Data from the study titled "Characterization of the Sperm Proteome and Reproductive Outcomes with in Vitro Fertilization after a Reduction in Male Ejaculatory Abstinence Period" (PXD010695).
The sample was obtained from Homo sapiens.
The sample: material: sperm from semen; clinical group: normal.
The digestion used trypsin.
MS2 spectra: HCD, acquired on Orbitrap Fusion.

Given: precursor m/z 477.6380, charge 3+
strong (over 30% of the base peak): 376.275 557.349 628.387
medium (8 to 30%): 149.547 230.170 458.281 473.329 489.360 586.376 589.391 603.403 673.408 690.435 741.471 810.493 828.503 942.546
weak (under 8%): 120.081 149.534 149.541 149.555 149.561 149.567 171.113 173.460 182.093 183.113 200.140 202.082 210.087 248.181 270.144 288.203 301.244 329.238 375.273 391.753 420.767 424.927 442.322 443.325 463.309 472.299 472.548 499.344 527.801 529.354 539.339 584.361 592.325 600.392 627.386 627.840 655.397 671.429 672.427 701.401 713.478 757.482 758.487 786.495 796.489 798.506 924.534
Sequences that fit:
1. (tmt)-VEVALSNIK(tmt) (0.99)
PTMs: a TMT 6/10/11-plex tag on the N-terminus and a TMT 6/10/11-plex tag on K9
Formula: C59[13C]8H117N13[15N]2O18
Precursor error: +0.8 ppm
Backbone bonds with an ion: 8 of 8
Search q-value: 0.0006
Protein match: Inhibitor of nuclear factor kappa-B kinase subunit alpha (CHUK, O15111)
Protein positions: 625-633
Organism: Homo sapiens
Residues whose order the peaks leave open: none
Ion assignments: 171.11 -> VA internal, 202.08 -> SN internal, 230.17 -> cleaved tag, 301.24 -> a1, 329.24 -> b1, 376.28 -> y1, 458.28 -> b2, 489.36 -> y2, 529.35 -> a3, 539.34 -> b3-H2O, 557.35 -> b3, 586.38 -> y3-NH3, 600.39 -> a4, 603.40 -> y3, 628.39 -> b4, 672.43 -> y4-H2O, 673.41 -> y4-NH3, 690.44 -> y4, 713.48 -> a5, 741.47 -> b5, 786.50 -> y5-NH3, 810.49 -> b6-H2O, 828.50 -> b6, 924.53 -> b7-H2O, 942.55 -> b7